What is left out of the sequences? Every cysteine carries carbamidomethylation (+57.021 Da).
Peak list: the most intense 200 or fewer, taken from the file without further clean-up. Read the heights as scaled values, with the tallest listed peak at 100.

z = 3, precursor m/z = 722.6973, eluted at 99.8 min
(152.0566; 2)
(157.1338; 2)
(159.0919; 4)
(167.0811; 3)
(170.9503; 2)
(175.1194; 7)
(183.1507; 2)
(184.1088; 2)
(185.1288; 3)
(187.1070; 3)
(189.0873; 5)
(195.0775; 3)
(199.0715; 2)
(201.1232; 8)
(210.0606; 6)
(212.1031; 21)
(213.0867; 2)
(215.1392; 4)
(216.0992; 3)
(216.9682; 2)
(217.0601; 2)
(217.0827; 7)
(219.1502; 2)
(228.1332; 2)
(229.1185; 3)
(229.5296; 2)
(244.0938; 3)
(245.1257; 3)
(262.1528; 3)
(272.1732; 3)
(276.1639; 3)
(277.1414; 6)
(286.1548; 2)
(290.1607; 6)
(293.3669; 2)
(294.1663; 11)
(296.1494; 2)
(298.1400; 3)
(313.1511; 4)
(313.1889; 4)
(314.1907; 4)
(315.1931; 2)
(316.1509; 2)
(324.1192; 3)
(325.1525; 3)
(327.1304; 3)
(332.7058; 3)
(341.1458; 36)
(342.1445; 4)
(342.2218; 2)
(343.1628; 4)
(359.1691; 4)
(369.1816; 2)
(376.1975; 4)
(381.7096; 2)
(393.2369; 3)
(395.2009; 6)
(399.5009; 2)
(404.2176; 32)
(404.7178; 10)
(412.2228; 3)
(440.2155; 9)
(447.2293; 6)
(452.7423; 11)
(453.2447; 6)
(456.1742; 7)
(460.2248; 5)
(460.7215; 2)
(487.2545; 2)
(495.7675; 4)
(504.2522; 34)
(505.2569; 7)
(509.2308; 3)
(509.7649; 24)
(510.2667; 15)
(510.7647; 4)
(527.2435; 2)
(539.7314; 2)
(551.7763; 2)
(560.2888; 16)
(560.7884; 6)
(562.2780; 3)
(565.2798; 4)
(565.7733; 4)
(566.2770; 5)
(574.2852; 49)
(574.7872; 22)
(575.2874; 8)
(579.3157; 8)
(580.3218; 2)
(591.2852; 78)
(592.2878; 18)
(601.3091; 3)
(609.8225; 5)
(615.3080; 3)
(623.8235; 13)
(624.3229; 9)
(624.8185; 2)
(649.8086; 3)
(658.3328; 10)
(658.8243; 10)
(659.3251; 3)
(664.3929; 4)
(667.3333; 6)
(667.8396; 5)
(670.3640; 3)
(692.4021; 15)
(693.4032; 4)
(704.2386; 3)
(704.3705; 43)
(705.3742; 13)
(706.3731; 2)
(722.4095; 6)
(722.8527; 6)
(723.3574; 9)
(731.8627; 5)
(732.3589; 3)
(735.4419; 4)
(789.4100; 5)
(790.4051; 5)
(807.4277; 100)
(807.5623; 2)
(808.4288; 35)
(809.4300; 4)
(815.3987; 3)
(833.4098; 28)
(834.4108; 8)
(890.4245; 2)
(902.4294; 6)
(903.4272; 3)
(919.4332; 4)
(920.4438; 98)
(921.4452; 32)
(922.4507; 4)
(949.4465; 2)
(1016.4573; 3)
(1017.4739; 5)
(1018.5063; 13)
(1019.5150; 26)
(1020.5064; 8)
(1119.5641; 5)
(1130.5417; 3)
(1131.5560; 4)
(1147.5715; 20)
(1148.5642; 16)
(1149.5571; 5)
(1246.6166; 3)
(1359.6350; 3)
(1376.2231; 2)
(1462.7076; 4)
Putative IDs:
  HRVWLDPNEVSEISGANSR - 0.99
Formula: C92H144N30O31
Theoretical neutral mass: 2165.0614 Da
Error: +4.0 ppm
Cleavages seen: 17 of 18
Protein match: Large ribosomal subunit protein eL19 (rpl-19, O02639)
Protein's organism: Caenorhabditis elegans
Observed mass: 2165.070 Da
Identified fragments:
| m/z | ion |
|---|---|
| 159.0919 | W immonium |
| 175.1194 | y1 |
| 184.1088 | internal PN-28 |
| 187.1070 | internal VS |
| 189.0873 | internal SE-28 |
| 199.0715 | internal SE-18 |
| 201.1232 | internal IS |
| 212.1031 | internal PN |
| 213.0867 | internal DP |
| 216.0992 | internal SGA |
| 217.0827 | internal SE |
| 229.1185 | internal LD |
| 244.0938 | internal NE |
| 245.1257 | y2-17 |
| 262.1528 | y2 |
| 277.1414 | b2-17 |
| 286.1548 | internal VW |
| 290.1607 | b4^2+ |
| 294.1663 | b2 |
| 296.1494 | y6^2+ |
| 298.1400 | internal EVS-18 |
| 316.1509 | internal EVS |
| 325.1525 | internal NEV-18 |
| 327.1304 | internal DPN |
| 341.1458 | internal PNE |
| 343.1628 | internal NEV |
| 359.1691 | y3-17 |
| 376.1975 | y3 |
| 393.2369 | b3 |
| 404.2176 | b6^2+ |
| 404.7178 | b6^2+ isotope |
| 440.2155 | internal LDPN |
| 447.2293 | y4 |
| 452.7423 | b7^2+ |
| 453.2447 | b7^2+ isotope |
| 456.1742 | internal DPNE |
| 504.2522 | y5 |
| 505.2569 | y5 isotope |
| 509.7649 | b8^2+ |
| 510.2667 | b8^2+ isotope |
| 510.7647 | b8^2+ 2nd isotope |
| 527.2435 | internal PNEVS |
| 565.2798 | b9-18^2+ |
| 565.7733 | b9-17^2+ |
| 566.2770 | y11-17^2+ |
| 574.2852 | b9^2+ |
| 574.7872 | b9^2+ isotope |
| 575.2874 | b9^2+ 2nd isotope |
| 579.3157 | b4 |
| 580.3218 | b4 isotope |
| 591.2852 | y6 |
| 592.2878 | y6 isotope |
| 615.3080 | b10-17^2+ |
| 623.8235 | b10^2+ |
| 624.3229 | b10^2+ isotope |
| 658.3328 | b11-18^2+ |
| 658.8243 | b11-17^2+ |
| 659.3251 | b11-17^2+ isotope |
| 667.3333 | b11^2+ |
| 667.8396 | b11^2+ isotope |
| 692.4021 | b5 |
| 693.4032 | b5 isotope |
| 704.3705 | y7 |
| 705.3742 | y7 isotope |
| 706.3731 | y7 2nd isotope |
| 731.8627 | b12^2+ |
| 732.3589 | b12^2+ isotope |
| 789.4100 | b6-18 |
| 807.4277 | b6 |
| 808.4288 | b6 isotope |
| 809.4300 | b6 2nd isotope |
| 815.3987 | y8-18 |
| 833.4098 | y8 |
| 834.4108 | y8 isotope |
| 902.4294 | y9-18 |
| 903.4272 | y9-18 isotope |
| 920.4438 | y9 |
| 921.4452 | y9 isotope |
| 922.4507 | y9 2nd isotope |
| 1018.5063 | b8 |
| 1019.5150 | y10 |
| 1119.5641 | a9 |
| 1130.5417 | b9-17 |
| 1147.5715 | b9 |
| 1246.6166 | b10 |
| 1359.6350 | y13 |
| 1462.7076 | b12 |

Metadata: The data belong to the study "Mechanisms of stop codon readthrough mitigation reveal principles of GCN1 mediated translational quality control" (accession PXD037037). The study's record names Caenorhabditis elegans and Homo sapiens. The proteins were cleaved with trypsin. Spectra were recorded on Q Exactive HF using HCD fragmentation.